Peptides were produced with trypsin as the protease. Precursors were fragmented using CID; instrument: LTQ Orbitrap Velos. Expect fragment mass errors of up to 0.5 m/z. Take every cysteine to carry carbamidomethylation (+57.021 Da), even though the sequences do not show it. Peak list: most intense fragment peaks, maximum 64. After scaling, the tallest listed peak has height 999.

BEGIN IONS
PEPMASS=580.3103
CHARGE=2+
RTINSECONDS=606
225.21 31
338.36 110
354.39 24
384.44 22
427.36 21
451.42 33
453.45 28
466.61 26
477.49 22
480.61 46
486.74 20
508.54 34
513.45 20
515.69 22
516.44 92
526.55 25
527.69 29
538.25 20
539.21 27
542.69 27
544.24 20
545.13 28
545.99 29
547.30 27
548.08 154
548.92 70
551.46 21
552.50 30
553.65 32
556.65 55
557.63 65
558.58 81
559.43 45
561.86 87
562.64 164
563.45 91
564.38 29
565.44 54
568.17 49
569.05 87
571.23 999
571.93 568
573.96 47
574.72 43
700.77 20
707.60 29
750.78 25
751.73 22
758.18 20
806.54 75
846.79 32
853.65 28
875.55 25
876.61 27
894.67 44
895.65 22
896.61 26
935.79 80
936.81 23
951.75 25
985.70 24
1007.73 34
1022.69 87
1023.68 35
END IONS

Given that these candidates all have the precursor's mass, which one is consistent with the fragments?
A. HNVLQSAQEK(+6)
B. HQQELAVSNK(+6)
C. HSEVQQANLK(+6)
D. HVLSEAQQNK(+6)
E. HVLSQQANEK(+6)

Candidate C.

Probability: 0.98
Peaks accounted for:
m/z 451.42: y4
m/z 707.60: y6
m/z 806.54: y7
m/z 935.79: y8
m/z 1022.69: y9
m/z 225.21: b2
m/z 453.45: b4
m/z 894.67: b8
m/z 1007.73: b9
m/z 876.61: b8-H2O
m/z 571.23: precursor-H2O 2+
m/z 895.65: b8 isotope
m/z 936.81: y8 isotope
m/z 1023.68: y9 isotope